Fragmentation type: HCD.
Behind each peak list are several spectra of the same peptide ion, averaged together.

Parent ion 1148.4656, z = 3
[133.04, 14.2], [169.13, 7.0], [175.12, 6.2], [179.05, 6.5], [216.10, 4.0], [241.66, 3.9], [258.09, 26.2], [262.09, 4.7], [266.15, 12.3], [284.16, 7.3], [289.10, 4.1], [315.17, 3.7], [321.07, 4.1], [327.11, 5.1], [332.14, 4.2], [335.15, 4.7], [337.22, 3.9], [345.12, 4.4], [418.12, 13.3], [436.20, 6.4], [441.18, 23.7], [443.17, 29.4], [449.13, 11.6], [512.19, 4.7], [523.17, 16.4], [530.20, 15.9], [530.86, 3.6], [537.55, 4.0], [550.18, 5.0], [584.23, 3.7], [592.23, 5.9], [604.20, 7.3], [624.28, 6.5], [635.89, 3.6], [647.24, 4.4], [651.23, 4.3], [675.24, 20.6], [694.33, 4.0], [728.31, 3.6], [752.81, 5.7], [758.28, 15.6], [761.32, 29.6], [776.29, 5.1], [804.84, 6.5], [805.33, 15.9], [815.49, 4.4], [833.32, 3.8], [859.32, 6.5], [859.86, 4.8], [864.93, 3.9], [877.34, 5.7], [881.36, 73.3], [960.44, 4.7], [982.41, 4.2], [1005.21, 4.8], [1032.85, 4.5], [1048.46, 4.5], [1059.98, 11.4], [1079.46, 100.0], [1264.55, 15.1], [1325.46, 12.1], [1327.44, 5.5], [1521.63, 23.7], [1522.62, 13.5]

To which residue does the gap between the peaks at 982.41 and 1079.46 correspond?
A gap of 97.05 fits proline (P), residue mass 97.05.

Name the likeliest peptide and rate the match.
PC[+57.0215]C[+57.0215]WATTC[+57.0215]C[+57.0215]QPVSVQSPC[+57.0215]GQPTPC[+57.0215]STTC[+57.0215]R
Assignment confidence: 99%
Close rivals: n/a

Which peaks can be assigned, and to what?
y9: 1079.46
y7: 881.36
y13^2: 761.32
internal PC[+57.0215]GQ: 443.17
b2: 258.09
y7^2: 441.18
b5: 675.24
internal TTC[+57.0215]C[+57.0215]: 523.17
b6-H2O: 758.28
y11: 1264.55
imm(C(cam)): 133.04
b3: 418.12
internal PVS-H2O: 266.15
b10: 1325.46
internal C[+57.0215]C[+57.0215]Q: 449.13
y19^2: 1059.98
internal PVS: 284.16
b4: 604.20
y5: 624.28
y14^2: 804.84
b7-H2O: 859.32
y3: 436.20
y1: 175.12
b7: 877.34
b6: 776.29
internal SPC[+57.0215]-H2O: 327.11
internal TC[+57.0215]C[+57.0215]Q: 550.18
y15-H2O^2: 859.86
y2: 335.15
internal TC[+57.0215]: 262.09
internal SPC[+57.0215]: 345.12
a5: 647.24
y8: 982.41
internal C[+57.0215]Q: 289.10
internal C[+57.0215]C[+57.0215]: 321.07
internal QS: 216.10
internal SVQ: 315.17